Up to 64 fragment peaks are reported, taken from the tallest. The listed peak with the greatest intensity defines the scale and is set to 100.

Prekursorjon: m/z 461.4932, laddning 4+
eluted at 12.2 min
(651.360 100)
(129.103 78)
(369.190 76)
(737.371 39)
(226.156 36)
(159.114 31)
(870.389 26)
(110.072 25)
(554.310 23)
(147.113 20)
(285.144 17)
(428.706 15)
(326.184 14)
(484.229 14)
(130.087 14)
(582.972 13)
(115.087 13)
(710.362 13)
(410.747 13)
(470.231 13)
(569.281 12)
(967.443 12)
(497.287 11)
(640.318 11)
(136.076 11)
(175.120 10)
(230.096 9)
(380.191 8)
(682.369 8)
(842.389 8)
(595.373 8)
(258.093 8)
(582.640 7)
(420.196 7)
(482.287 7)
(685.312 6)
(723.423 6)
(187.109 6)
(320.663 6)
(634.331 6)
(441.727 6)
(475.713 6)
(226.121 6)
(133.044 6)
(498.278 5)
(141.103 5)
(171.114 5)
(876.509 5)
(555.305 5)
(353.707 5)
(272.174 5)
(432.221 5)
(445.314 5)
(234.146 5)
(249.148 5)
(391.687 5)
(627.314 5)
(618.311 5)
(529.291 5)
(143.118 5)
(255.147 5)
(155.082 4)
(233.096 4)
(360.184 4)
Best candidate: PC(cam)GVRPDGQPKPGPQPR
Match confidence: 99%
Share of listed intensity explained: 40%; Protein's organism: Homo sapiens
Identified fragments: [(175.120, "y1"), (272.174, "y2"), (497.287, "y4"), (249.148, "y4(2+)"), (554.310, "y5"), (651.360, "y6"), (326.184, "y6(2+)"), (876.509, "y8"), (529.291, "y15(3+)"), (582.640, "y16(3+)"), (258.093, "b2"), (391.687, "b7(2+)"), (420.196, "b8(2+)"), (967.443, "b9"), (484.229, "b9(2+)"), (255.147, "y2-NH3"), (634.331, "y6-NH3"), (475.713, "b9-NH3(2+)"), (230.096, "a2"), (369.190, "internal-RPD"), (133.044, "immonium C(cam)"), (582.972, "y16(3+)+i")]

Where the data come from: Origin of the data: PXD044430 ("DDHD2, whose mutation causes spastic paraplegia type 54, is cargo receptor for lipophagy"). The sample was prepared from Homo sapiens. Enzyme used for proteolysis: trypsin. Instrument: Orbitrap Fusion Lumos, HCD.